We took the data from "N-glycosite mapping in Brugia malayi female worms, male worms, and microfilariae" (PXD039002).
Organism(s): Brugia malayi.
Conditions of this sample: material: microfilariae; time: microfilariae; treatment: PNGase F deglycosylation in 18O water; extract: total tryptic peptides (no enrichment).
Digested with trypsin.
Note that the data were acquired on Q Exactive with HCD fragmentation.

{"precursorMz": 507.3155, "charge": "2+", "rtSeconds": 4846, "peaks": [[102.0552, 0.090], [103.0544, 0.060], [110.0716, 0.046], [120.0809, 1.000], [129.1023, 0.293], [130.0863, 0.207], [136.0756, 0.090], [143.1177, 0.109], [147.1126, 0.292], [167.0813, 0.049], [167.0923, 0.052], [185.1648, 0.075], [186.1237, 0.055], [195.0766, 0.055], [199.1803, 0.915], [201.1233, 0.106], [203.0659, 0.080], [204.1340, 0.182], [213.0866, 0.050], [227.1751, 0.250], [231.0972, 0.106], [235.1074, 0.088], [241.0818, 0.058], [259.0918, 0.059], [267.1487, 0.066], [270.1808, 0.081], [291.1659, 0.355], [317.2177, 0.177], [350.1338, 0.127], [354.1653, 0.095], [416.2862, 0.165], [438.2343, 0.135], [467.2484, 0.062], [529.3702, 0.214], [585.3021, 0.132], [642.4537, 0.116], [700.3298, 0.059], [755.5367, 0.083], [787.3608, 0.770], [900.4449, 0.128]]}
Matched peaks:
  147.1126 y1
  317.2177 y3
  416.2862 y4
  529.3702 y5
  642.4537 y6
  755.5367 y7
  259.0918 b2
  129.1023 y1-H2O
  130.0863 y1-NH3
  241.0818 b2-H2O
  354.1653 b3-H2O
  467.2484 b4-H2O
  102.0552 a1
  231.0972 a2
  270.1808 int. LVG
Assignment: EELLLVGLK [0.98]
Mods: none; Chemical formula: C47H84N10O14; Calculated mass: 1012.6168 Da; Share of listed intensity explained: 29%; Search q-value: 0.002; Source protein: Proline dehydrogenase (Bm1845, A0A0H5SCE5); Location: 91-99; Species: Brugia malayi; Observed mass: 1012.616 Da
Apparently also in the isolation window: LLSDFFSGK (2+), giving y2 204.1340, b2 227.1751, y3 291.1659, y4 438.2343, y5 585.3021, y6 700.3298, y7 787.3608, y8 900.4449